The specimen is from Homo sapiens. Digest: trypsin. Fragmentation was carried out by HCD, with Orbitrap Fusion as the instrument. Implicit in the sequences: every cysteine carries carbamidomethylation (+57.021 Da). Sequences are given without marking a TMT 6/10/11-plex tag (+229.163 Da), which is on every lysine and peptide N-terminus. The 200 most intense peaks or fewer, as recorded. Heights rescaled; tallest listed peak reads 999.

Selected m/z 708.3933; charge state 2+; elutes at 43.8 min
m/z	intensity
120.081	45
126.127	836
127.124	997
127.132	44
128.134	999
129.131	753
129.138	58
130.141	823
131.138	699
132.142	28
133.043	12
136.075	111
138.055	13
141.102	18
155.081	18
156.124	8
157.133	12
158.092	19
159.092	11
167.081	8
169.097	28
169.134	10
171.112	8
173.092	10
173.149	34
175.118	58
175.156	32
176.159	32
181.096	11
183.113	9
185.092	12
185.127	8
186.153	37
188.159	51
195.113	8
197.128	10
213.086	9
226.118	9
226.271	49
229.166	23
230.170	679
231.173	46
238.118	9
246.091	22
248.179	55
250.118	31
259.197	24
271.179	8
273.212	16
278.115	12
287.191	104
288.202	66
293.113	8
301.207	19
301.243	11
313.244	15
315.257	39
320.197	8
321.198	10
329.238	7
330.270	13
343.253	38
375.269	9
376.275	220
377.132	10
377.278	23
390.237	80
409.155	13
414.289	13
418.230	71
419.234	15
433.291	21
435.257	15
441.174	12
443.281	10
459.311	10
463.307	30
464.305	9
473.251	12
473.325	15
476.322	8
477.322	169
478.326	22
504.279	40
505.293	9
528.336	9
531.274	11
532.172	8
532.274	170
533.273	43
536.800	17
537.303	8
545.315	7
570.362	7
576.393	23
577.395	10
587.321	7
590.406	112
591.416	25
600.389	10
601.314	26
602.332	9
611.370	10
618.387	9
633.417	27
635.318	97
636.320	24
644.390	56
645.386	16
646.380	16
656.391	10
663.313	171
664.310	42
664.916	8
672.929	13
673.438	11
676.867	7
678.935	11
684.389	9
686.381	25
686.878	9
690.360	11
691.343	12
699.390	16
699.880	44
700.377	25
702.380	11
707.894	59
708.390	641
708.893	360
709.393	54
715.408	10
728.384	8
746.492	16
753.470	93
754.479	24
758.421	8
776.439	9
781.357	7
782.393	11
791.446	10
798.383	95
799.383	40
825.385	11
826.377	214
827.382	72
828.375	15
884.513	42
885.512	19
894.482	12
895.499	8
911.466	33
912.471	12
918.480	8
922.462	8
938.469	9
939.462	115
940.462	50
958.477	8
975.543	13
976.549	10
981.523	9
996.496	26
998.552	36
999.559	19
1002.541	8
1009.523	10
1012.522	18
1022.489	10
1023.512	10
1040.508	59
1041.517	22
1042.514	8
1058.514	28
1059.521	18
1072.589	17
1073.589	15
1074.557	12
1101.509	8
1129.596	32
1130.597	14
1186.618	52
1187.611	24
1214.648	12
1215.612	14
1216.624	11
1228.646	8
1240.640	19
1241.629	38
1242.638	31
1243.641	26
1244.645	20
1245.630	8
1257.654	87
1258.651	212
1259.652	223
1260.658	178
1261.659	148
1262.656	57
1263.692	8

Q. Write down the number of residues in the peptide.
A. Length: 8 residues.

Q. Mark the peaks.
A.
  126.127 reporter ion
  127.124 reporter ion
  127.132 reporter ion
  128.134 reporter ion
  129.131 reporter ion
  129.138 reporter ion
  130.141 reporter ion
  131.138 reporter ion
  132.142 reporter ion+i
  136.075 Imm-Y
  230.170 whole tag
  231.173 whole tag+i
  259.197 a1
  287.191 b1
  376.275 y1
  377.132 int MNM
  377.278 y1+i
  390.237 a2
  409.155 int NMY
  418.230 b2
  419.234 b2+i
  459.311 y2-18
  477.322 y2
  478.326 y2+i
  504.279 a3
  532.274 b3
  533.273 b3+i
  590.406 y3
  635.318 a4
  636.320 a4+i
  663.313 b4
  699.390 prec-18^2
  699.880 prec-17^2
  700.377 prec-17^2+i
  708.390 prec^2
  708.893 prec^2+i
  709.393 prec^2+2i
  753.470 y4
  754.479 y4+i
  798.383 a5
  799.383 a5+i
  826.377 b5
  827.382 b5+i
  884.513 y5
  885.512 y5+i
  911.466 a6
  912.471 a6+i
  939.462 b6
  940.462 b6+i
  981.523 y6-17
  998.552 y6
  999.559 y6+i
  1022.489 b7-18
  1040.508 b7
  1041.517 b7+i
  1042.514 b7+2i
  1129.596 y7
  1130.597 y7+i

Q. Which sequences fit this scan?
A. GMNMYLTK
Est. probability: 99%

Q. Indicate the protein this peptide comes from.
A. Puromycin-sensitive aminopeptidase-like protein (NPEPPSL1, A6NEC2), residues 460 to 467; it is shared, with other genes numbering 1.

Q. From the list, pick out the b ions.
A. b1, b2, b3, b4, b5, b6 and b7.